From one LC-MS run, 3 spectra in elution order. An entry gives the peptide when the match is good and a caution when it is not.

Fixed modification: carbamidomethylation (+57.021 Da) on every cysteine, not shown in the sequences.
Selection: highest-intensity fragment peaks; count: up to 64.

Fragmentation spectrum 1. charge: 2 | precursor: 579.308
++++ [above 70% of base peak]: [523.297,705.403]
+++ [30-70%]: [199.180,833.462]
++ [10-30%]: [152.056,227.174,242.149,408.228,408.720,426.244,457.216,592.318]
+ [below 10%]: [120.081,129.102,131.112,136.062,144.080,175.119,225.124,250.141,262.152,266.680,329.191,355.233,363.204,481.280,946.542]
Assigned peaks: no assignments
Proposed peptide: no peptide assigned

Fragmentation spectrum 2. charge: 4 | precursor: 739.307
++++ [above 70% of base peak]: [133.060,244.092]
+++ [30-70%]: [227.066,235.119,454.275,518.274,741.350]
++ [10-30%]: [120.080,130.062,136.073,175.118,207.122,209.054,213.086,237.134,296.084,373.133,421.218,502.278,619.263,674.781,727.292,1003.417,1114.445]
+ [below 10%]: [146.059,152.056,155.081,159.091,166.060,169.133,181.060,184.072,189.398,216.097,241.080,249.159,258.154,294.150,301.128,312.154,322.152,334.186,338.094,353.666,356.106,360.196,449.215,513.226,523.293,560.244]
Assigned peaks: no assignments
Proposed peptide: no reliable match

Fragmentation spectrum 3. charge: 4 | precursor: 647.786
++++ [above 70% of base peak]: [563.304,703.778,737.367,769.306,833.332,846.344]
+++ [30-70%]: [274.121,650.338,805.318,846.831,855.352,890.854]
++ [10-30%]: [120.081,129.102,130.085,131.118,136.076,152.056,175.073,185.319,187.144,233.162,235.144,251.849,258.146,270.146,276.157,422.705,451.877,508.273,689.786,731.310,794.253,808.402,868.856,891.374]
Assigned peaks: no assignments
Proposed peptide: no peptide assigned

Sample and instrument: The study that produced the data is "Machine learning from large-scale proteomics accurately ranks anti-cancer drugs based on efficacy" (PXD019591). The sample was sourced from Homo sapiens. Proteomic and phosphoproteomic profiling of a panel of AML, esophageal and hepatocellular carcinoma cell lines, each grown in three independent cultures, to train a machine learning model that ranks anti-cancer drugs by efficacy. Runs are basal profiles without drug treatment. Sample conditions: material: cancer cell line. Proteins were cut into peptides with trypsin. Instrument of acquisition: Q Exactive Plus.